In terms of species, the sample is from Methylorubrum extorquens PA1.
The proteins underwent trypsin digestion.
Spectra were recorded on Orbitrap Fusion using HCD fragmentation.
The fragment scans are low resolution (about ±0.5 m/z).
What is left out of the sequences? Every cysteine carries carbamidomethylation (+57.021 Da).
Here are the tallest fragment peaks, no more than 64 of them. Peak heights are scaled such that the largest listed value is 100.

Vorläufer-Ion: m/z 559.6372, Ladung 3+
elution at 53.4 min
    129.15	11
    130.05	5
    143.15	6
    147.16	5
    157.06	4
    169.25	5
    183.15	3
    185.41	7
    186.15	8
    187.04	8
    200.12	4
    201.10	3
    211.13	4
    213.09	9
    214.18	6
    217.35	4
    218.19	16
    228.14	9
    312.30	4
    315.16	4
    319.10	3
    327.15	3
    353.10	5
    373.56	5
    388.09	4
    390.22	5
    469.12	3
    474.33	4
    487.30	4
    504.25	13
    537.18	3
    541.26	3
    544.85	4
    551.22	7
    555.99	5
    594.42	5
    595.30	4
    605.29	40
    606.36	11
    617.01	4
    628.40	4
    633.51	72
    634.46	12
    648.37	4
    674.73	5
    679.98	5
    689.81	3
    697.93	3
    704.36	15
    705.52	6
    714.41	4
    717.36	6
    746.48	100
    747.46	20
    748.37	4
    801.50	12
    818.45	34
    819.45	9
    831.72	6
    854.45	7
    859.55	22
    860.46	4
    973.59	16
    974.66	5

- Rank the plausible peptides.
  RVVYDLINVTNGDAK (prob. 0.99)

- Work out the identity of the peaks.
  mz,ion
129.15,a1 or y1-H2O
147.16,y1
218.19,y2
228.14,a2
315.16,y3-H2O
390.22,y4
504.25,y5
605.29,y6
606.36,y6 isotope
633.51,b5
634.46,b5 isotope
704.36,y7
705.52,y7 isotope
746.48,b6
747.46,b6 isotope
801.50,y8-NH3
818.45,y8
819.45,y8 isotope
859.55,b7
860.46,b7 isotope
973.59,b8
974.66,b8 isotope